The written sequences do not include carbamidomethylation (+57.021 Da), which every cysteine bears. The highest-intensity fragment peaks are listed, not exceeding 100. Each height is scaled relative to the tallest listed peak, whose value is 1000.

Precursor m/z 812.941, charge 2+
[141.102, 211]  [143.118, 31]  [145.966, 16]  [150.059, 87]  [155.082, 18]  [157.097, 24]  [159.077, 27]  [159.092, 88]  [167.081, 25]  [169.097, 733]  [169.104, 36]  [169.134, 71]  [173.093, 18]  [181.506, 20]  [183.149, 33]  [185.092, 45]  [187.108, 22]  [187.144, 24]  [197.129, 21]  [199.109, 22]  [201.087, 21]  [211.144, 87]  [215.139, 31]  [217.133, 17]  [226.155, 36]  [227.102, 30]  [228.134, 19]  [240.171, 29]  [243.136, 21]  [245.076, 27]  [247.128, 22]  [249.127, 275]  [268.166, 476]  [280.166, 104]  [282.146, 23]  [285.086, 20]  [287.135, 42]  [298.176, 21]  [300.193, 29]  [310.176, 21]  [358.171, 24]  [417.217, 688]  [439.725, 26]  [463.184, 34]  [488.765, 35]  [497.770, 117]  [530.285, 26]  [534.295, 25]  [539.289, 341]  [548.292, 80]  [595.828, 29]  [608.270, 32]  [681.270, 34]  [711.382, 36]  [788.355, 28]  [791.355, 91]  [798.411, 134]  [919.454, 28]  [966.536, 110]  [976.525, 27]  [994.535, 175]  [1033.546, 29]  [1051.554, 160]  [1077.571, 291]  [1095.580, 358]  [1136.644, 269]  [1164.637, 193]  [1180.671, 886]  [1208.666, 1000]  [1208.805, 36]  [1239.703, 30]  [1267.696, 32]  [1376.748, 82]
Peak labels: y1 at 150.059, y2 at 249.127, y4 at 417.217, b2 at 199.109, b6 at 711.382, b7 at 798.411, b9 at 994.535, b9^2 at 497.770, b10 at 1095.580, b10^2 at 548.292, b11 at 1208.666, b13 at 1376.748, b8-NH3^2 at 439.725, b9-H2O at 976.525, b9-H2O^2 at 488.765, b10-H2O at 1077.571, b10-H2O^2 at 539.289, b11-H2O^2 at 595.828, a9 at 966.536, a11 at 1180.671, int. PA-CO at 141.102, int. SP-CO at 157.097, int. SP-H2O at 167.081, int. PA at 169.097, int. PV-CO at 169.134, int. IP-CO at 183.149, int. SP at 185.092, int. TI-CO at 187.144, int. PV at 197.129, int. IP at 211.144, int. TI at 215.139, int. PE at 227.102, int. LN at 228.134, int. PAV at 268.166, int. PVT-H2O at 280.166, int. PVT at 298.176
Top candidate: TPERLNSPVTIPAVM (prob. 0.99)
Chemical formula: C71H121N19O22S
Theoretical neutral mass: 1623.8654 Da
Share of listed intensity explained: 80%
Bonds covered: 8 of 14
Source protein: Prostaglandin E2 receptor EP4 subtype (Ptger4, P32240)
Taxon: Mus musculus
Neutral mass: 1623.867 Da
Order not shown by the fragments: T1-P2, E3-N6, P8-V9, P12-A13

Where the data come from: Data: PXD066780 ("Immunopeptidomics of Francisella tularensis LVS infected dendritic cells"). The experiment did not involve protease digestion of the sample. Instrument | Q Exactive.